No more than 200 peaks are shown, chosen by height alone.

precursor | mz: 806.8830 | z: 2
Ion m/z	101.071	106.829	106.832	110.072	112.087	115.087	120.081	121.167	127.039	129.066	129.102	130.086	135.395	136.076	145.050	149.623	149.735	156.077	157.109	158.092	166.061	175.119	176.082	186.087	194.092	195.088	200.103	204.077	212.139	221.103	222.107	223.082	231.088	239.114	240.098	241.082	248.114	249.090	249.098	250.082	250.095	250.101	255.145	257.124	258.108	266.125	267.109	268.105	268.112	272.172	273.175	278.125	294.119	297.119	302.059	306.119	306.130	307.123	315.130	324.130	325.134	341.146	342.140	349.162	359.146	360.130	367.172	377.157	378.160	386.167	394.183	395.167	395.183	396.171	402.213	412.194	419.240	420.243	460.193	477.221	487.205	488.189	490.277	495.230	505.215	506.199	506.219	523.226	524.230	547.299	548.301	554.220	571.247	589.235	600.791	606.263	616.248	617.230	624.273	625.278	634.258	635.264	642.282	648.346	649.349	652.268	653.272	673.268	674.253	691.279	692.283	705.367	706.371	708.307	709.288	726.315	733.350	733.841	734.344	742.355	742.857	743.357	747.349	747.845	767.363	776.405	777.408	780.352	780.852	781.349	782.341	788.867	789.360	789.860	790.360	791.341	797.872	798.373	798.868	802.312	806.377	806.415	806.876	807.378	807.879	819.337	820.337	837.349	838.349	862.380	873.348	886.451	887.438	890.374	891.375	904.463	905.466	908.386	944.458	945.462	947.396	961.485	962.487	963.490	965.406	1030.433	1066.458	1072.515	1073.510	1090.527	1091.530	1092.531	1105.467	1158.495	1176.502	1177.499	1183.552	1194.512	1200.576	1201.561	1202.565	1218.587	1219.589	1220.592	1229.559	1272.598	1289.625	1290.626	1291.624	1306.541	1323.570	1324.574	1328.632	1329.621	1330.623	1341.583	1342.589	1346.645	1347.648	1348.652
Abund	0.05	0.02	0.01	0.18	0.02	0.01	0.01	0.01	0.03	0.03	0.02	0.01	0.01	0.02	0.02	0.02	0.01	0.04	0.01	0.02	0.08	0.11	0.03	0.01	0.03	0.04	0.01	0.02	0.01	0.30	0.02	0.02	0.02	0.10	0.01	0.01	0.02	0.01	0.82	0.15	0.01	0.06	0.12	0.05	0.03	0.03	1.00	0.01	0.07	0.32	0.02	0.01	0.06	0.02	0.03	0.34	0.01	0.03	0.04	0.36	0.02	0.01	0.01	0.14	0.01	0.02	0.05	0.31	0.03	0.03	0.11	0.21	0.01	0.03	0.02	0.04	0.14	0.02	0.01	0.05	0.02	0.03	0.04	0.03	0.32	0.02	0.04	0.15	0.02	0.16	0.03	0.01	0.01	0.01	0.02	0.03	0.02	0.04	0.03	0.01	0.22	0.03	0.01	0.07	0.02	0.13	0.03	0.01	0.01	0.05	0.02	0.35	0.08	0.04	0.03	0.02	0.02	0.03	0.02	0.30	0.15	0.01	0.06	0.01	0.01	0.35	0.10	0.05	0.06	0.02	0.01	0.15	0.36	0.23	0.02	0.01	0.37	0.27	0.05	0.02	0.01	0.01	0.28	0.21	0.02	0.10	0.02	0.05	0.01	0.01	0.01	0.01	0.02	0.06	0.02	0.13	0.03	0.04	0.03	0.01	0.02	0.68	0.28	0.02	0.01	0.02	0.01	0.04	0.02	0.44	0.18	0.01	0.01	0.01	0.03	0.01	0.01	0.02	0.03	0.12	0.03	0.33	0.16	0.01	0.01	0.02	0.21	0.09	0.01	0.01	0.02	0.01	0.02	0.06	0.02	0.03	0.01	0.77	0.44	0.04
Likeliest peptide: EHGAQEGQAGTGAFPR
Estimated confidence: almost certain
Modifications: none
Monoisotopic mass: 1611.7390 Da
Precursor error: +7.7 ppm
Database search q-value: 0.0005
Observed mass: 1611.751 Da
Annotation:
101.071	immonium Q
110.072	immonium H
112.087	immonium R-NH3
120.081	immonium F
129.066	internal GA
157.109	y1-H2O
158.092	y1-NH3
175.119	y1
186.087	internal GQ
195.088	internal HG
200.103	internal AQ
239.114	a2
240.098	internal QE-H2O
249.098	b2-H2O
250.101	b2-H2O M+1
255.145	y2-NH3
257.124	internal GAQ
258.108	internal QE
266.125	internal HGA
267.109	b2
268.112	b2 M+1
272.172	y2
273.175	y2 M+1
297.119	internal QEG-H2O
306.119	b3-H2O
307.123	b3-H2O M+1
315.130	internal QEG
324.130	b3
325.134	b3 M+1
367.172	a4
377.157	b4-H2O
378.160	b4-H2O M+1
386.167	internal GAQE
394.183	internal HGAQ
395.167	b4
395.183	internal HGAQ M+1
396.171	b4 M+1
402.213	y3-NH3
419.240	y3
420.243	y3 M+1
490.277	y4
495.230	a5
505.215	b5-H2O
506.199	b5-NH3
506.219	b5-H2O M+1
523.226	b5
524.230	b5 M+1
547.299	y5
548.301	y5 M+1
600.791	y12-H2O^2
624.273	a6
625.278	a6 M+1
634.258	b6-H2O
635.264	b6-H2O M+1
648.346	y6
649.349	y6 M+1
652.268	b6
653.272	b6 M+1
691.279	b7-H2O
692.283	b7-H2O M+1
705.367	y7
706.371	y7 M+1
709.288	b7
733.350	y15-H2O^2
733.841	y15-NH3^2
734.344	y15-NH3^2 M+1
742.355	y15^2
742.857	y15^2 M+1
743.357	y15^2 M+2
776.405	y8
777.408	y8 M+1
797.872	precursor-H2O^2
798.373	precursor-H2O^2 M+1
798.868	precursor-H2O^2 M+2
806.876	precursor^2
807.378	precursor^2 M+1
807.879	precursor^2 M+2
819.337	b8-H2O
820.337	b8-H2O M+1
837.349	b8
838.349	b8 M+1
886.451	y9-H2O
887.438	y9-NH3
890.374	b9-H2O
891.375	b9-H2O M+1
904.463	y9
905.466	y9 M+1
908.386	b9
944.458	y10-NH3
945.462	y10-NH3 M+1
947.396	b10-H2O
961.485	y10
962.487	y10 M+1
963.490	y10 M+2
965.406	b10
1066.458	b11
1072.515	y11-H2O
1073.510	y11-H2O M+1
1090.527	y11
1091.530	y11 M+1
1092.531	y11 M+2
1105.467	b12-H2O
1176.502	b13-H2O
1177.499	b13-H2O M+1
1194.512	b13
1200.576	y12-H2O
1201.561	y12-NH3
1202.565	y12-NH3 M+1
1218.587	y12
1219.589	y12 M+1
1220.592	y12 M+2
1272.598	y13-NH3
1289.625	y13
1290.626	y13 M+1
1291.624	y13 M+2
1323.570	b14-H2O
1324.574	b14-H2O M+1
1328.632	y14-H2O
1329.621	y14-NH3
1330.623	y14-NH3 M+1
1341.583	b14
1342.589	b14 M+1
1346.645	y14
1347.648	y14 M+1
1348.652	y14 M+2

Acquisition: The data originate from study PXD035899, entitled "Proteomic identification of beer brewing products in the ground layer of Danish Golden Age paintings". The sample: material: painting ground layer (canvas). Proteins were digested with trypsin. MS2 spectra: HCD, acquired on Q Exactive HF.